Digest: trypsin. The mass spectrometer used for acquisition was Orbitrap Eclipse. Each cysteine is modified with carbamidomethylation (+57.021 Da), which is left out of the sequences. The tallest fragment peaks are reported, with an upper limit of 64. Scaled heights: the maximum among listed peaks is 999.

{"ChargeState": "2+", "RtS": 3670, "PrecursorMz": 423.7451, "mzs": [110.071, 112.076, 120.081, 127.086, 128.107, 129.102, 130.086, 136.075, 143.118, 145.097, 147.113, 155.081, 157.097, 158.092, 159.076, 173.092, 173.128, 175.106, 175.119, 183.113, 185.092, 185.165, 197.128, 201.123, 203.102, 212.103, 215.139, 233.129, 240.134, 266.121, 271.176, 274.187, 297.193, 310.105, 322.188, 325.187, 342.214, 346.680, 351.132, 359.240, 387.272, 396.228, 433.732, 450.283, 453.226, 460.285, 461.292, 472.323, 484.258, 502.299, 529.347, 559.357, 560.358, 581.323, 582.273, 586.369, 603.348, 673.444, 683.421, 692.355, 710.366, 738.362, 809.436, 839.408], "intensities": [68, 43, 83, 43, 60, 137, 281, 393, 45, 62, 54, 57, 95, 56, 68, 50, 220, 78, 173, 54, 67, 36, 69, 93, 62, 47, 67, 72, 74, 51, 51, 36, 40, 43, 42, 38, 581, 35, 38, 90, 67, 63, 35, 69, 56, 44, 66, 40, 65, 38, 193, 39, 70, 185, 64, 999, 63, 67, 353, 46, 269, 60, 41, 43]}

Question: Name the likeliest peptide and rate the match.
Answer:
1. YPGGLALR, 99%

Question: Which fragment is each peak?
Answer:
- 127.086: internal-PG-CO
- 136.075: immonium Y
- 155.081: internal-PG
- 158.092: y1-NH3+
- 175.119: y1+
- 212.103: internal-PGG
- 233.129: a2+
- 271.176: y2-NH3+
- 325.187: internal-PGGL
- 342.214: y7++
- 359.240: y3+
- 396.228: internal-PGGLA
- 472.323: y4+
- 529.347: y5+
- 586.369: y6+
- 683.421: y7+

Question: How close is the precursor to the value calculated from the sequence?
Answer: The calculated m/z comes out at 423.7452, for an error of -0.3 ppm.

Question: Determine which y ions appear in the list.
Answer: y1, y3, y4, y5, y6 and y7.

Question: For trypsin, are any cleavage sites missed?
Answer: No, none.